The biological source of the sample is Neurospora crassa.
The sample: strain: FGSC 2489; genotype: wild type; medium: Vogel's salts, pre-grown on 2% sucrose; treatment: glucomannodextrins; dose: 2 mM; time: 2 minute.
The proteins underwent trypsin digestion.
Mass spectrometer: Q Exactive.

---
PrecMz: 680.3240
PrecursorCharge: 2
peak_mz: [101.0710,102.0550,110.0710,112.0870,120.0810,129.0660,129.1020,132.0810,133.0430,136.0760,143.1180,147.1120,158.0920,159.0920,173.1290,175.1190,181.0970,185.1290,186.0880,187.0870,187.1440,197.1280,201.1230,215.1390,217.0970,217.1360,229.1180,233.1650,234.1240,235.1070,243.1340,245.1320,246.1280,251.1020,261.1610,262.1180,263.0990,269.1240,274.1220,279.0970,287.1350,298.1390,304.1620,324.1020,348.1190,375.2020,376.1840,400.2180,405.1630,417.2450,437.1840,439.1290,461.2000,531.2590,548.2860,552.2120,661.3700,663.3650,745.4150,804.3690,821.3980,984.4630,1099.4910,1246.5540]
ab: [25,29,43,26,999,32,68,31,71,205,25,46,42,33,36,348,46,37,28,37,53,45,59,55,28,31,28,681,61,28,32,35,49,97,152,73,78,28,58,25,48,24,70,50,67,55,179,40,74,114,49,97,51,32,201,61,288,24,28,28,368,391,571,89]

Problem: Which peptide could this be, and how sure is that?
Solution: LFDYC[Carbamidomethyl]LMIER, 99%

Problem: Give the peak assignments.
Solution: 175.1190 is y1; 304.1620 is y2; 417.2450 is y3; 548.2860 is y4; 661.3700 is y5; 821.3980 is y6; 984.4630 is y7; 1099.4910 is y8; 1246.5540 is y9; 261.1610 is b2; 376.1840 is b3; 158.0920 is y1-NH3; 287.1350 is y2-NH3; 400.2180 is y3-NH3; 531.2590 is y4-NH3; 804.3690 is y6-NH3; 233.1650 is a2; 215.1390 is internal-IE-CO; 217.1360 is internal-LM-CO; 243.1340 is internal-IE; 245.1320 is internal-LM; 246.1280 is internal-C[Carbamidomethyl]L-CO; 251.1020 is internal-DY-CO; 274.1220 is internal-C[Carbamidomethyl]L; 279.0970 is internal-DY; 324.1020 is internal-YC[Carbamidomethyl]; 405.1630 is internal-C[Carbamidomethyl]LM; 437.1840 is internal-YC[Carbamidomethyl]L; 439.1290 is internal-DYC[Carbamidomethyl]; 552.2120 is internal-DYC[Carbamidomethyl]L; 102.0550 is imm. E; 112.0870 is imm. R-NH3; 120.0810 is imm. F; 133.0430 is imm. C(cam); 136.0760 is imm. Y